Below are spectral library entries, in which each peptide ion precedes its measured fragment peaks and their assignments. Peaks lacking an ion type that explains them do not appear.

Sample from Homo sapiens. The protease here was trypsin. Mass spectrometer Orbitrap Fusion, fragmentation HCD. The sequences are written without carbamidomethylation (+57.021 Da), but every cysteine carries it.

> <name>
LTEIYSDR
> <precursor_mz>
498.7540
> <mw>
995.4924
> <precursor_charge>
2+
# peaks
- 136.076   25 = imm Y
- 158.092   6 = y(1)-NH3
- 175.119   56 = y(1)
- 187.144   39 = a(2)
- 197.128   35 = b(2)-H2O
- 203.102   10 = int TE-CO
- 213.087   7 = int TE-H2O
- 215.139   18 = b(2)
- 231.097   12 = int TE
- 326.174   19 = b(3)-H2O
- 344.184   7 = b(3)
- 360.150   9 = y(3)-NH3
- 377.176   25 = y(3)
- 522.231   8 = y(4)-H2O
- 523.220   7 = y(4)-NH3
- 540.241   84 = y(4)
- 653.326   66 = y(5)
- 764.360   19 = y(6)-H2O
- 782.370   100 = y(6)
- 883.416   52 = y(7)
Estimated confidence: confident

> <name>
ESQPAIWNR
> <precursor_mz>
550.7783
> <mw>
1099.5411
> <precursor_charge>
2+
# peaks
- 141.102   4 = int PA-CO
- 159.092   4 = imm W
- 169.097   9 = int PA
- 175.120   17 = y(1)
- 189.087   10 = a(2)
- 198.087   4 = int SQ-H2O
- 199.071   6 = b(2)-H2O
- 216.098   5 = int SQ
- 289.165   6 = y(2)
- 327.132   12 = b(3)-H2O
- 424.184   4 = b(4)-H2O
- 475.243   27 = y(3)
- 588.330   15 = y(4)
- 609.296   11 = b(6)-NH3
- 659.365   15 = y(5)
- 739.391   6 = y(6)-NH3
- 756.418   100 = y(6)
- 867.458   4 = y(7)-NH3
- 884.471   4 = y(7)
Estimated confidence: confident

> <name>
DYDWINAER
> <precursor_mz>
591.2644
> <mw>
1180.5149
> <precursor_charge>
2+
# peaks
- 136.076   18 = imm Y
- 158.093   2 = y(1)-NH3
- 159.092   26 = imm W
- 175.119   17 = y(1)
- 186.088   2 = int NA
- 228.134   3 = int IN
- 251.103   100 = a(2)
- 274.119   9 = int DW-CO
- 279.097   17 = b(2)
- 287.135   4 = y(2)-NH3
- 302.113   8 = int DW
- 304.162   4 = y(2)
- 358.176   2 = y(3)-NH3
- 375.199   8 = y(3)
- 386.195   2 = y(6)-NH3^2
- 394.126   18 = b(3)
- 472.215   9 = y(4)-NH3
- 489.242   44 = y(4)
- 552.213   2 = a(4)
- 580.206   3 = b(4)
- 584.316   2 = y(5)-H2O
- 585.297   3 = y(5)-NH3
- 602.326   69 = y(5)
- 771.375   3 = y(6)-NH3
- 788.406   59 = y(6)
- 885.424   4 = y(7)-H2O
- 886.414   4 = y(7)-NH3
- 903.433   73 = y(7)
Estimated confidence: confident

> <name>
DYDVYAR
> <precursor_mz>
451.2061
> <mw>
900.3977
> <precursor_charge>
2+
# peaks
- 136.076   61 = imm Y
- 158.092   5 = y(1)-NH3
- 175.121   22 = y(1)
- 187.108   8 = int DV-CO
- 207.112   3 = int YA-CO
- 215.102   5 = int DV
- 229.129   10 = y(2)-NH3
- 235.108   4 = int YA
- 235.144   8 = int VY-CO
- 246.156   6 = y(2)
- 251.103   100 = a(2)
- 263.138   4 = int VY
- 279.097   12 = b(2)
- 378.165   5 = int YDV
- 392.192   11 = y(3)-NH3
- 394.124   8 = b(3)
- 409.220   26 = y(3)
- 491.262   2 = y(4)-NH3
- 508.289   41 = y(4)
- 605.305   3 = y(5)-H2O
- 623.315   77 = y(5)
Estimated confidence: confident